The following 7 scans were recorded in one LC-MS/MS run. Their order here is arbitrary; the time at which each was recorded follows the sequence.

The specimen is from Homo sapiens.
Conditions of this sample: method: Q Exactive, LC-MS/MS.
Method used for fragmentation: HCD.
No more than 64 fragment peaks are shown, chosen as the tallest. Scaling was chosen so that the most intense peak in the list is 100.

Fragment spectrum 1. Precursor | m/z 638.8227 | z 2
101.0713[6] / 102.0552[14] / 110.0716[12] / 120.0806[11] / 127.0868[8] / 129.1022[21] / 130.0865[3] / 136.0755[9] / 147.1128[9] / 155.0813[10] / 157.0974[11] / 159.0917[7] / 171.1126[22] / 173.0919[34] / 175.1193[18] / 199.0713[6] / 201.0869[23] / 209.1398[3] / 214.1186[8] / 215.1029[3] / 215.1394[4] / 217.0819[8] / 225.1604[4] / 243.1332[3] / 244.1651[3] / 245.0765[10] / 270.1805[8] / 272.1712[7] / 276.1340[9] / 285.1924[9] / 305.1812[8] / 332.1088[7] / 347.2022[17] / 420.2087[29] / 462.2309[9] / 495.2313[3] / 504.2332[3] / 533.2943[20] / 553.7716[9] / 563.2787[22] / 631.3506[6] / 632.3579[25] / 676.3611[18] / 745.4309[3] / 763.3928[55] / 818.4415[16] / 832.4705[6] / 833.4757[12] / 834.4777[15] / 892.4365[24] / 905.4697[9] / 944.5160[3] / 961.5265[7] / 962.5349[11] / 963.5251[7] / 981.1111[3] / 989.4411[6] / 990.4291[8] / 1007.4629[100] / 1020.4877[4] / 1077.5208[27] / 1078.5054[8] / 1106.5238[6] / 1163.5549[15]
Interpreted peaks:
175.1193: y1 +R
347.2022: y3 +TA
462.2309: y4 +D
563.2787: y5 +T
676.3611: y6 +L
763.3928: y7 +S
892.4365: y8 +E
1007.4629: y9 +N(deam)
504.2332: y9 2+
1106.5238: y10 +V
553.7716: y10 2+
1163.5549: y11 +G
171.1126: b2 +LG
270.1805: b3 +V
990.4291: y9-NH3
495.2313: y9-H2O 2+
129.1022: internal GV-CO
155.0813: internal TA-H2O
157.0974: internal GV
173.0919: internal TA
199.0713: internal ES-H2O
215.1029: internal VN(deam)
215.1394: internal LT
217.0819: internal ES
245.0765: internal N(deam)E
332.1088: internal N(deam)ES
102.0552: imm. E
Assignment: LGVN(deam)ESLTDTAR
P(correct): 0.99
RT (min): 53.3

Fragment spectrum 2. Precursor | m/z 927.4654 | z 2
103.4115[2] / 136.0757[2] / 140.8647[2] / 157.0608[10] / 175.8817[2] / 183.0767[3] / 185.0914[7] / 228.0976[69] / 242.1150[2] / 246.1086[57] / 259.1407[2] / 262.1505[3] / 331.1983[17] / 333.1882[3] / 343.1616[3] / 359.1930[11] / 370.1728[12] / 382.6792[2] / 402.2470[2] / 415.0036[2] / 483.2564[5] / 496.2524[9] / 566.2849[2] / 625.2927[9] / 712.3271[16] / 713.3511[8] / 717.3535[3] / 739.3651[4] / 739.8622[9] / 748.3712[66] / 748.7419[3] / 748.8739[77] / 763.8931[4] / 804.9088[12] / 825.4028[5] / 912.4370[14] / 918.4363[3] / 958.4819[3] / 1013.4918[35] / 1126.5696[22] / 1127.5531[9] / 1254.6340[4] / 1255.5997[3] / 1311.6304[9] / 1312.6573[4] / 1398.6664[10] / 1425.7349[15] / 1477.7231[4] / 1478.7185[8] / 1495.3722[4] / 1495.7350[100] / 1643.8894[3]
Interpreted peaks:
262.1505: y2 +SR
333.1882: y3 +A
496.2524: y4 +Y
625.2927: y5 +E
712.3271: y6 +S
825.4028: y7 +L
912.4370: y8 +S
1013.4918: y9 +T
1126.5696: y10 +L
1254.6340: y11 +Q
1311.6304: y12 +G
1398.6664: y13 +S
1495.7350: y14 +P
748.3712: y14 2+
804.9088: y15 2+ +L
246.1086: b3 +SSA
359.1930: b4 +L
1477.7231: y14-H2O
1478.7185: y14-NH3
739.3651: y14-H2O 2+
739.8622: y14-NH3 2+
157.0608: b2-H2O
228.0976: b3-H2O
331.1983: a4
185.0914: internal PS
242.1150: internal PSG
370.1728: internal PSGQ
483.2564: internal PSGQL
136.0757: imm. Y
748.8739: y14 2+ M+1
Assignment: SSALPSGQLTSLSEYASR
P(correct): 0.99
RT (min): 123.0

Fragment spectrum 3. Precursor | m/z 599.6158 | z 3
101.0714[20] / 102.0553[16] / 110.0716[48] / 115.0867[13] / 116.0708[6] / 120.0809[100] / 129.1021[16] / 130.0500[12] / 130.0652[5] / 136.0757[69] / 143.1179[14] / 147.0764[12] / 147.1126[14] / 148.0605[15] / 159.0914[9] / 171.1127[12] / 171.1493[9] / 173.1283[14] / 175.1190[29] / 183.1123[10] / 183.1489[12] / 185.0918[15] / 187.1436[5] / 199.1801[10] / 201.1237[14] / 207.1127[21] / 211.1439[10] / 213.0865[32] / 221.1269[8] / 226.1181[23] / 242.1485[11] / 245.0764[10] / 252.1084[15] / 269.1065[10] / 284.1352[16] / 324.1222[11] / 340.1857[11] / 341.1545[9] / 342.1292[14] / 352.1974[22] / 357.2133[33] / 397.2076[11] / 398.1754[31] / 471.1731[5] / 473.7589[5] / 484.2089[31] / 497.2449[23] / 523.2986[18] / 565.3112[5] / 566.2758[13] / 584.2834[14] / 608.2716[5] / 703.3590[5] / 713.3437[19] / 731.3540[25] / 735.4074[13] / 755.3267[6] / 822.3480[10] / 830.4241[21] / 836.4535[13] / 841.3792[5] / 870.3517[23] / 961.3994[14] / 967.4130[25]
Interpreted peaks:
147.0764: y1 +Q
284.1352: y2 +H
341.1545: y3 +G
398.1754: y4 +G
497.2449: y5 +V
755.3267: y7 +EE
870.3517: y8 +D
967.4130: y9 +P
484.2089: y9 2+
352.1974: b3 +TIH
584.2834: b5 +MT
731.3540: b6 +F
830.4241: b7 +V
130.0500: y1-NH3
608.2716: y6-H2O
566.2758: b5-H2O
713.3437: b6-H2O
187.1436: a2
703.3590: a6
185.0918: internal PD-CO
213.0865: internal PD
245.0764: internal DE
252.1084: internal GGH
269.1065: internal HM
342.1292: internal PDE
471.1731: internal PDEE
101.0714: imm. Q
102.0553: imm. E
110.0716: imm. H
120.0809: imm. F
Assignment: TIHMTFVPDEEVGGHQ
P(correct): 0.99
RT (min): 90.2

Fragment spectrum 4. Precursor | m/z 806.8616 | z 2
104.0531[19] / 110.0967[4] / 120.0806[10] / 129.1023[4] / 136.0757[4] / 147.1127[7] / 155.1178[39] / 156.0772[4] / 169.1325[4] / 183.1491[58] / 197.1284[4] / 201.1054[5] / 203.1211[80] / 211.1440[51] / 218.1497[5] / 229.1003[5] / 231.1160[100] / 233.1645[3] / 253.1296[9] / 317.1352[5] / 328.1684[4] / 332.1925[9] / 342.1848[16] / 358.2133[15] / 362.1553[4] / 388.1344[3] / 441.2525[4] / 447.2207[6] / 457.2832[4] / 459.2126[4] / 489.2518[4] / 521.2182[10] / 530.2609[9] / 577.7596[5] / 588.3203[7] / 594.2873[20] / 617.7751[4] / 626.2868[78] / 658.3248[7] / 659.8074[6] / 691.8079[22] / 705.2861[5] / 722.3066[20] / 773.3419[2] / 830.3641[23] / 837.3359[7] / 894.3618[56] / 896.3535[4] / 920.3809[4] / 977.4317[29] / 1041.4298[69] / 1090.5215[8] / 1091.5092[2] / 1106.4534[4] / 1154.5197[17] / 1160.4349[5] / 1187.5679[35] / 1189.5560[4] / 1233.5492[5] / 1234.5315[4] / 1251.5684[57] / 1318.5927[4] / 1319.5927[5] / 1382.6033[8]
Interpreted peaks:
147.1127: y1 +K
218.1497: y2 +A
332.1925: y3 +N
447.2207: y4 +D
722.3066: y6 +QM(ox)
837.3359: y7 +D
894.3618: y8 +G
1041.4298: y9 +F
521.2182: y9 2+
1154.5197: y10 +L
577.7596: y10 2+
1251.5684: y11 +P
626.2868: y11 2+
1382.6033: y12 +M
691.8079: y12 2+
231.1160: b2 +VM
362.1553: b3 +M
459.2126: b4 +P
129.1023: y1-H2O
705.2861: y6-NH3
773.3419: y7-CH4SO
830.3641: y8-CH4SO
977.4317: y9-CH4SO
1090.5215: y10-CH4SO
1187.5679: y11-CH4SO
1233.5492: y11-H2O
1234.5315: y11-NH3
594.2873: y11-CH4SO 2+
617.7751: y11-NH3 2+
659.8074: y12-CH4SO 2+
203.1211: a2
183.1491: internal PL-CO
201.1054: internal MP-CO
211.1440: internal PL
229.1003: internal MP
342.1848: internal MPL
358.2133: internal PLF
489.2518: internal MPLF
530.2609: internal PLFGD
104.0531: imm. M
120.0806: imm. F
Assignment: VMMPLFGDQM(ox)DNAK
P(correct): 0.99
RT (min): 115.3

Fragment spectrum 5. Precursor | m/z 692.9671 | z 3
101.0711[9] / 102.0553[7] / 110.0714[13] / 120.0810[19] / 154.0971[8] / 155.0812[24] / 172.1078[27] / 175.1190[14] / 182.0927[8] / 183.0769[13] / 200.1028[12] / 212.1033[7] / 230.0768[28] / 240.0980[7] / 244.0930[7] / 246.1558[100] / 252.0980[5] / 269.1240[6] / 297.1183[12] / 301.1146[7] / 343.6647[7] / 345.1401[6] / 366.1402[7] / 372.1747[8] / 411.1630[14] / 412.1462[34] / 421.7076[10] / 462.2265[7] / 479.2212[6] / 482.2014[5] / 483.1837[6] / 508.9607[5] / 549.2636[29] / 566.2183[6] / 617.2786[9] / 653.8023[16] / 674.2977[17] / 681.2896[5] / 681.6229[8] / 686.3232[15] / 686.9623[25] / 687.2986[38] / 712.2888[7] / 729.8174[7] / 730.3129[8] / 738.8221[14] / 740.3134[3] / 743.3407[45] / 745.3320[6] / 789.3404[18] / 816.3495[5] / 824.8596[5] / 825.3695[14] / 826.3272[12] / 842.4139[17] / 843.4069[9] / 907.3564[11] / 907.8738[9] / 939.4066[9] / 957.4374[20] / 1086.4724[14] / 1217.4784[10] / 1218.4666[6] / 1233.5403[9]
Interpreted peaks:
175.1190: y1 +R
246.1558: y2 +A
462.2265: y4 +TD
549.2636: y5 +S
686.3232: y6 +H
343.6647: y6 2+
743.3407: y7 +G
372.1747: y7 2+
842.4139: y8 +V
421.7076: y8 2+
957.4374: y9 +D
479.2212: y9 2+
1086.4724: y10 +E
1233.5403: y11 +F
617.2786: y11 2+
674.2977: y12 2+ +N
738.8221: y13 2+ +E
789.3404: y14 2+ +T
824.8596: y15 2+ +A
939.4066: y18 2+ +GGD
200.1028: b2 +QA
729.8174: y13-H2O 2+
816.3495: y15-NH3 2+
182.0927: b2-H2O
183.0769: b2-NH3
240.0980: b3-NH3
297.1183: b4-NH3
411.1630: b5-H2O
412.1462: b5-NH3
482.2014: b6-H2O
483.1837: b6-NH3
712.2888: b8-H2O
826.3272: b9-H2O
1217.4784: b12-H2O
1218.4666: b12-NH3
907.3564: b18-H2O 2+
101.0711: a1
172.1078: a2
686.9623: p-H2O 3+
687.2986: p-NH3 3+
230.0768: internal GGD
244.0930: internal EN
301.1146: internal AGGD
345.1401: internal TEN
102.0553: imm. E
110.0714: imm. H
120.0810: imm. F
730.3129: y13-H2O 2+ M+1
Assignment: QAGGDATENFEDVGHSTDAR
P(correct): 0.99
RT (min): 36.4

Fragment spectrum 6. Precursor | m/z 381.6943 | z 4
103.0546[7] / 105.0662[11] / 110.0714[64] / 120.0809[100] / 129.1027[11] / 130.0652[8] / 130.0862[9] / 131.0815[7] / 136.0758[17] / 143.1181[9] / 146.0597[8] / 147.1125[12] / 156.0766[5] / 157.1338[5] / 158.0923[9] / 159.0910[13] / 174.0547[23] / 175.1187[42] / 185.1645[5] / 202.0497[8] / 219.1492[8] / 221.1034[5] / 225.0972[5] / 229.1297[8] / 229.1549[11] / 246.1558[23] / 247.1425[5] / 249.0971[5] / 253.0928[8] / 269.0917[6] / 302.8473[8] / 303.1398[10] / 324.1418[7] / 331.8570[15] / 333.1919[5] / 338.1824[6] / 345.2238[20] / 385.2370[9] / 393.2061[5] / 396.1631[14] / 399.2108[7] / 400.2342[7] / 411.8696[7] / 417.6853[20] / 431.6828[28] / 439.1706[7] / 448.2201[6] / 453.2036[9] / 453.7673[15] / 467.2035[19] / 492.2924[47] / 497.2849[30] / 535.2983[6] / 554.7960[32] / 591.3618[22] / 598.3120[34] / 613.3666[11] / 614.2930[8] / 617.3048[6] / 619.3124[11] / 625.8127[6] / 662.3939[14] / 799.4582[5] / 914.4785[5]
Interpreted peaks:
175.1187: y1 +R
246.1558: y2 +A
345.2238: y3 +V
492.2924: y4 +F
591.3618: y5 +V
662.3939: y6 +A
799.4582: y7 +H
400.2342: y7 2+
914.4785: y8 +D
619.3124: y10 2+ +HW
431.6828: b7 2+
467.2035: b8 2+ +A
158.0923: y1-NH3
229.1297: y2-NH3
131.0815: a2
219.1492: internal VF-CO
225.0972: internal DH-CO
247.1425: internal VF
253.0928: internal DH
439.1706: internal HWD
110.0714: imm. H
120.0809: imm. F
159.0910: imm. W
Assignment: ASQHWDHAVFVAR
P(correct): 0.99
RT (min): 44.1

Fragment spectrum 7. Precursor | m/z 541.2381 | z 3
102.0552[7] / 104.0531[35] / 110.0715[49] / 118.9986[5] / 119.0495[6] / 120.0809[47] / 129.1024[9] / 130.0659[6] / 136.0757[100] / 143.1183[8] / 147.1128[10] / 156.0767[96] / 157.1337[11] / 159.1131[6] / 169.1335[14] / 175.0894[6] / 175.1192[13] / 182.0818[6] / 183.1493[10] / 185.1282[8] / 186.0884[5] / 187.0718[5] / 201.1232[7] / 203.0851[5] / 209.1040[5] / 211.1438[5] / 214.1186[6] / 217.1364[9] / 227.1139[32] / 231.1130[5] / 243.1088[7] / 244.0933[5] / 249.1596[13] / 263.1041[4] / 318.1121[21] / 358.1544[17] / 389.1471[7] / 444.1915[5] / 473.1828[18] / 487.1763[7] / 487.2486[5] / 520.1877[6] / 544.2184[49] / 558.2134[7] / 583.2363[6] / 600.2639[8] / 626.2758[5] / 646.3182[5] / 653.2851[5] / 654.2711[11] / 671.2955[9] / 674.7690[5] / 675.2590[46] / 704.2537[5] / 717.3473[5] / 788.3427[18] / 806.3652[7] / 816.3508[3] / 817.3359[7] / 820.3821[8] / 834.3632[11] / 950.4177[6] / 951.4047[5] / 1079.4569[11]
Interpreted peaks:
156.0767: y1 +H
227.1139: y2 +A
358.1544: y3 +M
473.1828: y4 +D
544.2184: y5 +A
675.2590: y6 +M
788.3427: y7 +L
951.4047: y8 +Y
1079.4569: y10 +GA
185.1282: b2 +IA
600.2639: b6
671.2955: b7 +A
834.3632: b8 +Y
209.1040: y2-H2O
583.2363: b6-NH3
653.2851: b7-H2O
654.2711: b7-NH3
816.3508: b8-H2O
817.3359: b8-NH3
157.1337: a2
806.3652: a8
175.0894: internal MA-CO
187.0718: internal AD
203.0851: internal MA
243.1088: internal NGA
244.0933: internal EN
318.1121: internal MAD
389.1471: internal ADMA
102.0552: imm. E
104.0531: imm. M
110.0715: imm. H
136.0757: imm. Y
Assignment: IADENGAYLMADMAH
P(correct): 0.99
RT (min): 104.9